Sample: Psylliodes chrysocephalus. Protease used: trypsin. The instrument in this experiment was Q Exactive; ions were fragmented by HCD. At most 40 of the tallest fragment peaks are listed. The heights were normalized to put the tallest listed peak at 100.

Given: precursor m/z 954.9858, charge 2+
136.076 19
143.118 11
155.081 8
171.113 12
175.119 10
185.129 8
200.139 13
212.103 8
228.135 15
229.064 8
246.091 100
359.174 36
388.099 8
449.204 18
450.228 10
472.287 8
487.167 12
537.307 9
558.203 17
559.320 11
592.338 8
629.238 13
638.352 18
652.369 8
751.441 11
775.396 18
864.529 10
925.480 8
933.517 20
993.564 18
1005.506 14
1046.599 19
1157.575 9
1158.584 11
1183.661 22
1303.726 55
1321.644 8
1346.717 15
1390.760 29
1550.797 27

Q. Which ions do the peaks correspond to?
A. 537.31 is y(4), 638.35 is y(5), 751.44 is y(6), 864.53 is y(7), 993.56 is y(8), 1303.73 is y(11), 652.37 is y(11)^2, 1390.76 is y(12), 1550.80 is y(13), 246.09 is b(2), 359.17 is b(3), 229.06 is b(2)-NH3, 200.14 is internal-NI-CO, 212.10 is internal-PN, 228.14 is internal-NI, 136.08 is imm(Y)

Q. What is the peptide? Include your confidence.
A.
1. MNIC[Carbamidomethyl]SPNVELLTNYLK - firm